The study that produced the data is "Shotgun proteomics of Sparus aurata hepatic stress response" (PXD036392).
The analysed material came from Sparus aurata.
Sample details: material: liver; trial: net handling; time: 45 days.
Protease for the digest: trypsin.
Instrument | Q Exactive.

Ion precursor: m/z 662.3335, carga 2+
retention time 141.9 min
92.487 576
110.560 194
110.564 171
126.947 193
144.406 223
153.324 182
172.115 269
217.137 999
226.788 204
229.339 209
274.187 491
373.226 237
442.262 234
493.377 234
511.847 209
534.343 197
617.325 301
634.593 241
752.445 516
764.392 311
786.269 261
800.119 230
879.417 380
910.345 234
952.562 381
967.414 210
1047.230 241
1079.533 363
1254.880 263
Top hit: MLSLDFLDDVR [confident]
PTMs: none
Chemical formula: C58H94N14O19S
Theoretical neutral mass: 1322.6540 Da
Error: -1.2 ppm
Bond coverage: 5 of 10
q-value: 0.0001
From protein: Signal peptidase complex catalytic subunit SEC11 (SEC11A, A0A671WL33)
Location: 1-11
Taxon: Sparus aurata
Order not shown by the fragments: M1-L2, S3-L4, L7-D9, V10-R11
Marked peaks: 274.187 (y2), 617.325 (y5), 764.392 (y6), 879.417 (y7), 1079.533 (y9), 217.137 (a2)